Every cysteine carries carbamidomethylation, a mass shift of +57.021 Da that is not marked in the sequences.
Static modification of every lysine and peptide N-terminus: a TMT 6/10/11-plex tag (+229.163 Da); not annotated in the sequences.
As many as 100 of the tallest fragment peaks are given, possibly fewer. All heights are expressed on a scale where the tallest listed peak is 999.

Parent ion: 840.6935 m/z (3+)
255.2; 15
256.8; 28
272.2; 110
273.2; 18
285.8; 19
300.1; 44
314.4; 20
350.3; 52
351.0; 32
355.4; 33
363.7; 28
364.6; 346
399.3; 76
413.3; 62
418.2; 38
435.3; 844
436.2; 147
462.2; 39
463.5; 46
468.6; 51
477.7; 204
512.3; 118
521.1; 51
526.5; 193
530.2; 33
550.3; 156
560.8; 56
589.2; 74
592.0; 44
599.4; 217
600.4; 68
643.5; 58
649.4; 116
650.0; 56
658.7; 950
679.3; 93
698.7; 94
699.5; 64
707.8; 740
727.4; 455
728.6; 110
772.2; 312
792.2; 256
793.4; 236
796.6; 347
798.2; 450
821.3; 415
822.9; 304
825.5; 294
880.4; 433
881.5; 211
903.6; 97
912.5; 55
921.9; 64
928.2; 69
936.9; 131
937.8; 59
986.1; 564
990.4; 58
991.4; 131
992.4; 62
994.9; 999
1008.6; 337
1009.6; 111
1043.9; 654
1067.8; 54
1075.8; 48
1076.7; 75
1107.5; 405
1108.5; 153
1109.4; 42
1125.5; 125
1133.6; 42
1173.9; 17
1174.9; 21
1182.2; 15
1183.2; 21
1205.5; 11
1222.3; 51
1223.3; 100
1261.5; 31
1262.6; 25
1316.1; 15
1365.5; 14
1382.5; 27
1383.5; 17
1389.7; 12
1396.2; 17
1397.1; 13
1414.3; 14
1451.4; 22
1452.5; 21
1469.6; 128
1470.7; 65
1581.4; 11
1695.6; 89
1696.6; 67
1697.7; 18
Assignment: RGSS(ph)QPESCDVQSNEDYPR (55%) or RGS(ph)SQPESCDVQSNEDYPR (40%)
Too few site-determining ions to place the modification firmly.
Measured neutral mass: 2519.059 Da
Explained peaks, assuming the first: [(272.2, "y(2)"), (300.1, "b(4)-98^2"), (364.6, "b(5)-98^2"), (418.2, "y(3)-17"), (435.3, "y(3)"), (436.2, "y(3) iso1"), (477.7, "b(7)-98^2"), (512.3, "b(3)-18"), (521.1, "b(8)-98^2"), (526.5, "b(7)^2"), (550.3, "y(4)"), (599.4, "b(4)-98"), (600.4, "b(4)-98 iso1"), (650.0, "b(9)^2"), (658.7, "b(10)-98^2"), (679.3, "y(5)"), (698.7, "b(10)-18^2 or b(10)-17^2"), (727.4, "b(5)-98"), (772.2, "b(12)-98^2"), (793.4, "y(6)"), (821.3, "b(12)^2"), (825.5, "b(5)"), (880.4, "y(7)"), (881.5, "y(7) iso1"), (903.6, "y(15)-18^2"), (936.9, "b(15)-98^2"), (986.1, "b(15)^2"), (991.4, "y(8)-17"), (992.4, "y(8)-17 iso1"), (994.9, "b(16)-98^2"), (1008.6, "y(8)"), (1009.6, "y(8) iso1"), (1043.9, "b(16)^2"), (1067.8, "y(18)^2"), (1107.5, "y(9)"), (1108.5, "y(9) iso1"), (1382.5, "y(11)"), (1383.5, "y(11) iso1"), (1469.6, "y(12)"), (1470.7, "y(12) iso1"), (1695.6, "y(14)"), (1696.6, "y(14) iso1")]

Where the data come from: Taxon: Homo sapiens. Experimental condition: strain: ALL-5 primary acute lymphoblastic leukemia cells; material: cells (G1 phase, elutriated); health: acute lymphoblastic leukemia; medium: Iscove's Modified Dulbecco's Medium with supplements; extract: phosphopeptide enriched (TiO2 and Fe-NTA). The protease used was trypsin. For these measurements the instrument was Orbitrap Fusion Lumos. The fragment scans are low resolution (about ±0.5 m/z).